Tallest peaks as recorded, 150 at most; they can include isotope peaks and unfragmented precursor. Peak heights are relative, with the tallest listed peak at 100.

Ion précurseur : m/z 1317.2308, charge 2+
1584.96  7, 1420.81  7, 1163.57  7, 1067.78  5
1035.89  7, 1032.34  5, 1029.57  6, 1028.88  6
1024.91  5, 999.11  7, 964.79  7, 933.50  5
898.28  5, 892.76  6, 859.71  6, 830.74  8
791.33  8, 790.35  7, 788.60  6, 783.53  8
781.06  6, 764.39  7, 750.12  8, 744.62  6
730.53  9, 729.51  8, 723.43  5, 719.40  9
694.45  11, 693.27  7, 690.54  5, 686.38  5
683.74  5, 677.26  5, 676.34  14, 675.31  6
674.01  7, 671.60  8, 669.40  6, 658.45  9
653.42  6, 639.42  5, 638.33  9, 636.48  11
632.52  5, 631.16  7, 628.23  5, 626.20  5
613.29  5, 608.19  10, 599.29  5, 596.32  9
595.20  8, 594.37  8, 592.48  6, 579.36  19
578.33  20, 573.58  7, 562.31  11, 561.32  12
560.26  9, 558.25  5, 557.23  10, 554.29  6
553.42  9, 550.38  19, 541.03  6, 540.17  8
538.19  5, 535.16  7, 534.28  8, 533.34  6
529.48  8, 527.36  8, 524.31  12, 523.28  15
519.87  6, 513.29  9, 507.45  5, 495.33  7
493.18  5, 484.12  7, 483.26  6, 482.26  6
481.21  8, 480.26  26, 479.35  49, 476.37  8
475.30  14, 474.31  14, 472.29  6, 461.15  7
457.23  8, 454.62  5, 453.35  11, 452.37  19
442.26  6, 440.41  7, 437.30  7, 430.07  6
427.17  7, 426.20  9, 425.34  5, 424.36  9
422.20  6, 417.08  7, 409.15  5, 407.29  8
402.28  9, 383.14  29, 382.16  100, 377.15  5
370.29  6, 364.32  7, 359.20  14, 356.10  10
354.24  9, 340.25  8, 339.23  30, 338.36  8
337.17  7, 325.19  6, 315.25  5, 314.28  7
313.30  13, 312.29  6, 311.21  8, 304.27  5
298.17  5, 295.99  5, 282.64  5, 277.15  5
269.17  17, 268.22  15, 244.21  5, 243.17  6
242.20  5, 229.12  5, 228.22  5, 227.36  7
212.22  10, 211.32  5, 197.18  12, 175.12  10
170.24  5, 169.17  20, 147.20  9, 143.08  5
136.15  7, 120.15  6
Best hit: [+26.0157]-LGANPVPLQLAIGAEEGFTGVVDLVK
ID confidence: probable
Other possibilities: n/a
Modifications: an acetaldehyde adduct on the N-terminus; Theoretical neutral mass: 2632.4476 Da; Precursor mass error: -0.2 ppm; Intensity explained: 29%; Bonds covered: 14 of 25; Neutral mass: 2632.447 Da
Peak annotations: 120.15 is imm. F | 147.20 is y1 | 169.17 is a2 | 197.18 is b2 | 229.12 is y2-NH3 | 268.22 is b3 | 354.24 is a4 | 359.20 is y3 | 364.32 is b4-H2O | 382.16 is b4 | 383.14 is b4 iso1 | 474.31 is y4 | 479.35 is b5 | 550.38 is a6 | 560.26 is b6-H2O | 561.32 is b6-NH3 | 578.33 is b6 | 658.45 is b7-NH3 | 675.31 is b7 | 729.51 is y7 | 788.60 is b8 | 1029.57 is b10 | 1163.57 is y11 | 1420.81 is y14

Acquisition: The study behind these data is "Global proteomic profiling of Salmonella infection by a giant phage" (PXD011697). Recorded for this sample: organism: Salmonella enterica serovar Typhimurium; material: cells; medium: M9CA medium with glucose. Protease used: trypsin. MS/MS acquired on Orbitrap Fusion Lumos. MS2 resolution: low (0.5 m/z tolerance).